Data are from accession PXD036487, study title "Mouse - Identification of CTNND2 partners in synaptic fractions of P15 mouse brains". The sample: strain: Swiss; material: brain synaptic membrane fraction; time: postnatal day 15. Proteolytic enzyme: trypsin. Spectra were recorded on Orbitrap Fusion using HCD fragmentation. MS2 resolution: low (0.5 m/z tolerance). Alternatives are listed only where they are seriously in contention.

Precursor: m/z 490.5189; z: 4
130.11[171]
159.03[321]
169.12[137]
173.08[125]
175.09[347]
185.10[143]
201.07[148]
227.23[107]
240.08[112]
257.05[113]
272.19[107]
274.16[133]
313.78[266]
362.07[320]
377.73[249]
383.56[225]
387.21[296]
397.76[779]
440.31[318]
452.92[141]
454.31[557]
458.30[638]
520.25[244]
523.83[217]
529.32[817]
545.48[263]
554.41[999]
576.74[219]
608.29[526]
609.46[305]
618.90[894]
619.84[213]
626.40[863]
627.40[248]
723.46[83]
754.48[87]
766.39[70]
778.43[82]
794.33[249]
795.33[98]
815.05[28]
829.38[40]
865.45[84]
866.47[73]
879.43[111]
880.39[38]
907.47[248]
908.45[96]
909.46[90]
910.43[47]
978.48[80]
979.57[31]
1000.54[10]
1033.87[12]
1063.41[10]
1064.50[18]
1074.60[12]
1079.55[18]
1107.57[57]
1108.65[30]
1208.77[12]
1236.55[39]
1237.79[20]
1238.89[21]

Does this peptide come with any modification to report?
None to report.

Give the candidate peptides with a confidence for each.
TNRVHWIAEEPPAALVR
Conf.: 99%

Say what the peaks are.
554.41  b9++
618.90  b10++
626.40  y6
529.32  y5
397.76  b6++
458.30  y4
454.31  b7++
608.29  b5
175.09  y1
159.03  imm(W)
440.31  y4-H2O
387.21  y3
313.78  y6++
545.48  b9-H2O++
794.33  b6 or y14++
627.40  y6 iso1
907.47  b7
274.16  y2
257.05  y2-NH3
879.43  a7
908.45  b7 iso1
723.46  y7
978.48  b8
766.39  a6
1107.57  b9
1236.55  b10
979.57  b8 iso1
1108.65  b9 iso1

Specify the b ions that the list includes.
b5, b6, b7, b8, b9 and b10.

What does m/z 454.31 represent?
The peak at m/z 454.31 belongs to b7++, i.e. the first 7 residues (TNRVHWI), charge 2+.

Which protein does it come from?
Mitochondrial tRNA-specific 2-thiouridylase 1 (Trmu, Q9DAT5), residues 307 to 323.